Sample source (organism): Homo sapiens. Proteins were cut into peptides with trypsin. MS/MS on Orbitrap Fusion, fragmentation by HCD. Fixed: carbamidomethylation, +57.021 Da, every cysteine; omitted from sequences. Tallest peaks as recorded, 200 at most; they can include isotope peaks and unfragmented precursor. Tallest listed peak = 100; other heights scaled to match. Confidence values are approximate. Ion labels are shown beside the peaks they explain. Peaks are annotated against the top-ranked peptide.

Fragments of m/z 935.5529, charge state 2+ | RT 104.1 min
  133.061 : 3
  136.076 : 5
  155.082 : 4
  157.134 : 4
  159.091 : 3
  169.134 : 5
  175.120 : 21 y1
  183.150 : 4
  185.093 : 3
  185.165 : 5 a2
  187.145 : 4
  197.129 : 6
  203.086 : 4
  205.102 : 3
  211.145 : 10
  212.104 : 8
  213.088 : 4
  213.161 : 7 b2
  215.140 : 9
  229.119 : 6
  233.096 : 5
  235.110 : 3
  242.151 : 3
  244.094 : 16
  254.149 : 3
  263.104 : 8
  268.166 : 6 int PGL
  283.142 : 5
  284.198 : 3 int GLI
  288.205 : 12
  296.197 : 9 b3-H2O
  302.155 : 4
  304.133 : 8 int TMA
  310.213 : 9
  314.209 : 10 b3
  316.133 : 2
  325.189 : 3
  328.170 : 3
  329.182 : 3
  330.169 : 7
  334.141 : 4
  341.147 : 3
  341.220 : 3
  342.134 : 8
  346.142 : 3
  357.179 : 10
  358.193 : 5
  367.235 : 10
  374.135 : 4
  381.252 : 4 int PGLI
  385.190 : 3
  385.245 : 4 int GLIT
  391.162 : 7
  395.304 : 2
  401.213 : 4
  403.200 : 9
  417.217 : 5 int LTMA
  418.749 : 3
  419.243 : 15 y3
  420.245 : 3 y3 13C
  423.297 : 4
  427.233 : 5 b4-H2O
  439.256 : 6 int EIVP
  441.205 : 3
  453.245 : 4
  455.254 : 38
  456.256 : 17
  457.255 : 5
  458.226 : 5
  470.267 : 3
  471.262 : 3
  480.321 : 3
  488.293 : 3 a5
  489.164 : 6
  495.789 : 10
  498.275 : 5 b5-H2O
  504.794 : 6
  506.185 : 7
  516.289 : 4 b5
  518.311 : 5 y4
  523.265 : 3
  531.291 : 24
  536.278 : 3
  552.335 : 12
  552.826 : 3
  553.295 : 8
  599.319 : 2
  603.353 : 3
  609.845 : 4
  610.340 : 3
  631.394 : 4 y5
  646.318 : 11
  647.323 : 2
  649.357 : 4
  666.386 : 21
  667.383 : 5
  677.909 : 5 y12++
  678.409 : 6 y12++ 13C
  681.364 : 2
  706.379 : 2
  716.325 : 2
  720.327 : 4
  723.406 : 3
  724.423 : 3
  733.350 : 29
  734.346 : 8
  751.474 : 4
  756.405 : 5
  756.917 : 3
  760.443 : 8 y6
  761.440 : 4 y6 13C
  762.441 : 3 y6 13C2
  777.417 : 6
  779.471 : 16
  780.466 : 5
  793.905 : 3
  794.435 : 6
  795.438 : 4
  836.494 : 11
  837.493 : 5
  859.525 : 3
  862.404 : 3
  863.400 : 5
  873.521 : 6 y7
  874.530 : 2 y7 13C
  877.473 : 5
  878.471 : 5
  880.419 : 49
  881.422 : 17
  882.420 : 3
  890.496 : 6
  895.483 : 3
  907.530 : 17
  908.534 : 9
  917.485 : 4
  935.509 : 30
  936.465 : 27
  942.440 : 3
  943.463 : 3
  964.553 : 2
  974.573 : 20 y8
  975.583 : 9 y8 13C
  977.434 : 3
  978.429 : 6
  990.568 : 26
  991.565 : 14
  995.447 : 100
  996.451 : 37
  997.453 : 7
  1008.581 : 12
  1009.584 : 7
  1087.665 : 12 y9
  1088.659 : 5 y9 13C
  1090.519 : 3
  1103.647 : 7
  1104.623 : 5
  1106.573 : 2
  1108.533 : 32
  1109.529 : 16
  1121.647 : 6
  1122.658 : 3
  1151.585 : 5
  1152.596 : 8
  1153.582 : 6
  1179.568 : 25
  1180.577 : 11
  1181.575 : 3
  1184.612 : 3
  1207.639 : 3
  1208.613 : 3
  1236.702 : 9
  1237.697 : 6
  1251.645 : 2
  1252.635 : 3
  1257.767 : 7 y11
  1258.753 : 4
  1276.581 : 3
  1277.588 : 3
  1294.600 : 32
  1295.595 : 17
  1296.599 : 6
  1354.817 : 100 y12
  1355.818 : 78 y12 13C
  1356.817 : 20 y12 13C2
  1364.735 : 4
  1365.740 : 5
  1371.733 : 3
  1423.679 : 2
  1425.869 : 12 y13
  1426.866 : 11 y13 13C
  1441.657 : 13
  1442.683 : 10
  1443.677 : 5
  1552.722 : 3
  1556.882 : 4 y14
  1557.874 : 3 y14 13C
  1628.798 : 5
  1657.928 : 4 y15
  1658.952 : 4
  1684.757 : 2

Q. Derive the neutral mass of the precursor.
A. 1869.091 Da; that is (m/z − 1.00728) times 2.

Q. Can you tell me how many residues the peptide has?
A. Peptide length = 17 residues.

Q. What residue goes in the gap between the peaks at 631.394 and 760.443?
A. The residue mass of glutamate (E) is 129.043, which matches the gap of 129.049.

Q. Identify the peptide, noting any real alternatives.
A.
1. VLTMAPGLITLEIVPFR, 0.99
Further peaks fit a co-eluting peptide: IPVIENLGATLDQFDAIDFSDNEIR [z=3] - b2 211.145, y2 288.205, b3 310.213, b4 423.297, y4 531.291, y5 646.318, b6 666.386, y6 733.350, b7 779.471, b8 836.494, y7 880.419, b9 907.530, y8 995.447, b10 1008.581, y9 1108.533, y10 1179.568, y11 1294.600, y14 1684.757